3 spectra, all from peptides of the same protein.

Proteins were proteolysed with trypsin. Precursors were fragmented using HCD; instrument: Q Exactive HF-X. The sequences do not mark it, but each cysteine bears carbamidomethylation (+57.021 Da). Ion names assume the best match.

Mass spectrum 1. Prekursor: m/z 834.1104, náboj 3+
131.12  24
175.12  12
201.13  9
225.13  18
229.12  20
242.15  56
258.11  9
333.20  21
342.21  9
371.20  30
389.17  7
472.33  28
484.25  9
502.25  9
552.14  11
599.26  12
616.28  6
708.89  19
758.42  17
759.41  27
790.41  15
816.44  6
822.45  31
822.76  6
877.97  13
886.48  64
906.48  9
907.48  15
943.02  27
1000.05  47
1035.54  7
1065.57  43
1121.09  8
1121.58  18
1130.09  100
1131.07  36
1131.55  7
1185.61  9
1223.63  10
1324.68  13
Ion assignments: 175.12 -> y1 | 472.33 -> y4 | 708.89 -> y13²⁺ | 758.42 -> y14²⁺ | 822.45 -> y15²⁺ | 886.48 -> y16²⁺ | 943.02 -> y17²⁺ | 1000.05 -> y18²⁺ | 1065.57 -> y19²⁺ | 1130.09 -> y20²⁺ | 242.15 -> b2 | 371.20 -> b3 | 616.28 -> b5 | 1185.61 -> b10 | 877.97 -> y16-NH3²⁺ | 1121.09 -> y20-H2O²⁺ | 1121.58 -> y20-NH3²⁺ | 225.13 -> b2-NH3 | 599.26 -> b5-NH3 | 201.13 -> int VT | 229.12 -> int VE | 258.11 -> int QE
Matches:
* IQEMNIQQVTASGERVEDIAIR [secure]

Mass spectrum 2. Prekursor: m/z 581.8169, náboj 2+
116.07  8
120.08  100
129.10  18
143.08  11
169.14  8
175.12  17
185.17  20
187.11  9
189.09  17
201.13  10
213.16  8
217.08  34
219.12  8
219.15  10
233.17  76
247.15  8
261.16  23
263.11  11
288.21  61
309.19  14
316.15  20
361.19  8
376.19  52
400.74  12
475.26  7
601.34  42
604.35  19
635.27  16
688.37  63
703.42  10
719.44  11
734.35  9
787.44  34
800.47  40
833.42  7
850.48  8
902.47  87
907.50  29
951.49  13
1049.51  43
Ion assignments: 175.12 -> y1 | 288.21 -> y2 | 601.34 -> y5 | 688.37 -> y6 | 787.44 -> y7 | 902.47 -> y8 | 261.16 -> b2 | 376.19 -> b3 | 475.26 -> b4 | 233.17 -> a2 | 187.11 -> int VS | 189.09 -> int TD-CO | 217.08 -> int TD | 263.11 -> int FD | 120.08 -> imm. F
Matches:
* IFDVSPTDIR [secure]

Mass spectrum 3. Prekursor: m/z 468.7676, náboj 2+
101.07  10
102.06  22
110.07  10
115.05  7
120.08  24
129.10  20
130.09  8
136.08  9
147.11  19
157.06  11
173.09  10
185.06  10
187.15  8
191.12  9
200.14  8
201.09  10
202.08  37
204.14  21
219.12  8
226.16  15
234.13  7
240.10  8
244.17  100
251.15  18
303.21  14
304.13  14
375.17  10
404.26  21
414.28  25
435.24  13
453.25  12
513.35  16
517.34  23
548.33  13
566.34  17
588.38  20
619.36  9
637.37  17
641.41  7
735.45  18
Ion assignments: 147.11 -> y1 | 204.14 -> y2 | 303.21 -> y3 | 404.26 -> y4 | 517.34 -> y5 | 588.38 -> y6 | 735.45 -> y7 | 202.08 -> b2 | 129.10 -> y1-H2O | 130.09 -> y1-NH3 | 185.06 -> b2-NH3 | 120.08 -> imm. F
Matches:
* SNFAITVGK [secure]
Another precursor seems to contribute: IHTTLAEQVGIPK (3+), giving 244.17 -> y2 | 251.15 -> b2 | 414.28 -> y4 | 453.25 -> b4 | 513.35 -> y5 | 566.34 -> b5 | 637.37 -> b6 | 641.41 -> y6

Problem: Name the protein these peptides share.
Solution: Lipid II isoglutaminyl synthase (glutamine-hydrolyzing) subunit MurT (murT, A0A5F0MXP9, Carnobacterium divergens).

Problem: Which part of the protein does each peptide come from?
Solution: SNFAITVGK (5-13), IFDVSPTDIR (286-295), IQEMNIQQVTASGERVEDIAIR (370-391).

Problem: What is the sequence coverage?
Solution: The covered part amounts to 41 of 449 residues (9%).